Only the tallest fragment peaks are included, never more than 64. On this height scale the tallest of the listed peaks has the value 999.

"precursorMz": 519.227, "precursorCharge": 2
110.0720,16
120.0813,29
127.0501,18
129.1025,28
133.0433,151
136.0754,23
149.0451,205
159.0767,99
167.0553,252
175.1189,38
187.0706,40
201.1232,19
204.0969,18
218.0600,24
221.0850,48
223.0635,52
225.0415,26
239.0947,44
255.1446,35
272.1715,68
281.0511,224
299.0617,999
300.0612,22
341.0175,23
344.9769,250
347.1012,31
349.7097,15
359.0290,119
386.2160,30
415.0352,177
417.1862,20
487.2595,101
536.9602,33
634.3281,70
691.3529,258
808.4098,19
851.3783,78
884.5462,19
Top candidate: DAC[Carbamidomethyl]GFTNPR
Estimated probability: 99%
Modified residues: carbamidomethylation on C3; Calculated monoisotopic mass: 1036.4396 Da; Precursor neutral mass: 1036.439 Da
Peak annotations: 120.0813 = imm F, 133.0433 = imm C(cam), 159.0767 = a2, 175.1189 = y1, 187.0706 = b2, 255.1446 = y2-NH3, 272.1715 = y2, 347.1012 = b3, 386.2160 = y3, 417.1862 = y7-H2O++, 487.2595 = y4, 634.3281 = y5, 691.3529 = y6, 851.3783 = y7

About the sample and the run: enzyme=trypsin.